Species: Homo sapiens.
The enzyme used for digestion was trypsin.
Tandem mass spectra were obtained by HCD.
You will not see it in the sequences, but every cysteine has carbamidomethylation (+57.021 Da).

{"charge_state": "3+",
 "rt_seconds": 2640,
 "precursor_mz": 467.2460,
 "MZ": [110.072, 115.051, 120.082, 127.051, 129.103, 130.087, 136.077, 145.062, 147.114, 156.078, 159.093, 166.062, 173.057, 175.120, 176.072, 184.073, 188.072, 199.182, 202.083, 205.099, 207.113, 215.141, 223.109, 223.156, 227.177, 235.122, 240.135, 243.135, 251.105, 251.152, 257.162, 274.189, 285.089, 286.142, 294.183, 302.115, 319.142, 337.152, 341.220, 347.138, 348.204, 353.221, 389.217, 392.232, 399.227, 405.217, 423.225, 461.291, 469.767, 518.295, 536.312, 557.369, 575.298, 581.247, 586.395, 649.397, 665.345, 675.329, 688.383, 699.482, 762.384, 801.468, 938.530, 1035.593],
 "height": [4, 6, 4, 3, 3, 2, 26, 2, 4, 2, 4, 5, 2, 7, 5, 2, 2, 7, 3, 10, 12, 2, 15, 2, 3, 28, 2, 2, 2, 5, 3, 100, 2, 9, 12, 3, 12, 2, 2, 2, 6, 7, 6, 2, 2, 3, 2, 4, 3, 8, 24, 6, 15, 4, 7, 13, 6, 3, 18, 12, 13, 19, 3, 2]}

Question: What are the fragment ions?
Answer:
y1 +R	175.120
y2 +V	274.189
y3 +D	389.217
y4 +W	575.298
y5 +L	688.383
y6 +L	801.468
y7 +H	938.530
y7 2+	469.767
y8 2+ +P	518.295
b2 +GG	115.051
b3 +S	202.083
y2-NH3	257.162
y6-H2O 2+	392.232
b3-H2O	184.073
b4-H2O	347.138
b6-H2O	581.247
internal GS-H2O	127.051
internal GS	145.062
internal LL-CO	199.182
internal SY-CO	223.109
internal HL-CO	223.156
internal LL	227.177
internal PH	235.122
internal SY	251.105
internal HL	251.152
internal WD	302.115
internal PHL	348.204
internal PHLL	461.291
H immonium	110.072
Y immonium	136.077
W immonium	159.093

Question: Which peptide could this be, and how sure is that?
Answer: GGSYPHLLWDVR
Estimated probability: 99%